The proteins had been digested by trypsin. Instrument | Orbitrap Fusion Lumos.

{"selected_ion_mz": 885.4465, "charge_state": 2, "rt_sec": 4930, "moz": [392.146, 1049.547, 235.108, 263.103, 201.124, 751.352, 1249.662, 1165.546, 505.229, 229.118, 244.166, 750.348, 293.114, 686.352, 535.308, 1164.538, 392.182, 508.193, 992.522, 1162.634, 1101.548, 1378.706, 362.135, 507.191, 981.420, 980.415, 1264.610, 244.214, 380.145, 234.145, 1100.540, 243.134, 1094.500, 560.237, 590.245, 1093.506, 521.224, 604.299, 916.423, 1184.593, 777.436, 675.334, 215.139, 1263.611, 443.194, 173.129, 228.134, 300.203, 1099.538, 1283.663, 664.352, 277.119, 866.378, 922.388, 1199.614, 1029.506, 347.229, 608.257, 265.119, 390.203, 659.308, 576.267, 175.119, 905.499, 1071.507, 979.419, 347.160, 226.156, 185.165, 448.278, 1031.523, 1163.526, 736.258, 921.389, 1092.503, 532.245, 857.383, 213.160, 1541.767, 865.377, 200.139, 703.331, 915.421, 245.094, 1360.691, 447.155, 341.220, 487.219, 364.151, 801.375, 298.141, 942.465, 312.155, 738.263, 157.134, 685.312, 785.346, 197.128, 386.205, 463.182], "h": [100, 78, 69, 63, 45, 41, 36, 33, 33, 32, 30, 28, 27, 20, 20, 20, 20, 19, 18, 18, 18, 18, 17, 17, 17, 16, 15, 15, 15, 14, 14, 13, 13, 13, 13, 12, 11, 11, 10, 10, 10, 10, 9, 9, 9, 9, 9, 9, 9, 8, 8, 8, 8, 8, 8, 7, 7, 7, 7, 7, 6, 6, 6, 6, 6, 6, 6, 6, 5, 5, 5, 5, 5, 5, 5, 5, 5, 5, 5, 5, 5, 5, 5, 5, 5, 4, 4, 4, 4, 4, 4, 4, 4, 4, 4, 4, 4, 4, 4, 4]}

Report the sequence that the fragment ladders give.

The precursor m/z of 885.4465 at charge 2+ translates to a neutral mass of 1768.878 Da.

Take water plus a proton (19.018) as the start and read the y series from the C-terminus:
y2 234.145: +215.127 = possibly K + S (order not shown)
y3 347.229: +113.084 = L/I
y4 448.278: +101.049 = T
y5 535.308: +87.030 = S
y6 664.352: +129.044 = E
y7 777.436: +113.084 = L/I
y8 905.499: +128.063 = Q
y9 992.522: +87.023 = S
y10 1049.547: +57.025 = G
y11 1162.634: +113.087 = L/I
y12 1249.662: +87.028 = S
y13 1378.706: +129.044 = E
y14 1541.767: +163.061 = Y
Spacing between the final y ion and MH+: 228.12 = possibly D + L/I, or E + V (order not shown)

The b-ion series, read from the N-terminus, with a start of 1.007 (one proton):
b2 229.118: +228.111 = possibly D + L/I, or E + V, or M + P (order not shown)
b3 392.182: +163.064 = Y
b4 521.224: +129.042 = E
b5 608.257: +87.033 = S

From these steps alone: [gap 228.111]YESLGSQLESTL[gap 215.127]. L is written for L/I.

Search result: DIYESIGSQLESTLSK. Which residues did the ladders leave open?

228.111 Da is DI, whose residues add up to 228.111.
215.127 Da is SK, whose residues add up to 215.127.
Total: 1768.873 Da calculated, 1768.878 Da from the precursor.

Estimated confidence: 99%
Peaks accounted for: 234.15 -> y2 | 347.23 -> y3 | 448.28 -> y4 | 535.31 -> y5 | 664.35 -> y6 | 777.44 -> y7 | 905.50 -> y8 | 992.52 -> y9 | 1049.55 -> y10 | 1162.63 -> y11 | 1249.66 -> y12 | 1378.71 -> y13 | 1541.77 -> y14 | 229.12 -> b2 | 392.18 -> b3 | 521.22 -> b4 | 608.26 -> b5 | 1360.69 -> y13-H2O | 590.25 -> b5-H2O | 703.33 -> b6-H2O | 201.12 -> a2 | 362.14 -> internal YES-H2O | 380.15 -> internal YES | 386.21 -> internal IGSQ
Looks chimeric with: DFELVAINDPFM[Oxidation]DPK (2+), giving 244.17 -> y2 | 263.10 -> b2 | 392.15 -> b3 | 505.23 -> b4 | 604.30 -> b5 | 675.33 -> b6 | 750.35 -> y6 | 865.38 -> y7 | 979.42 -> y8 | 1092.50 -> y9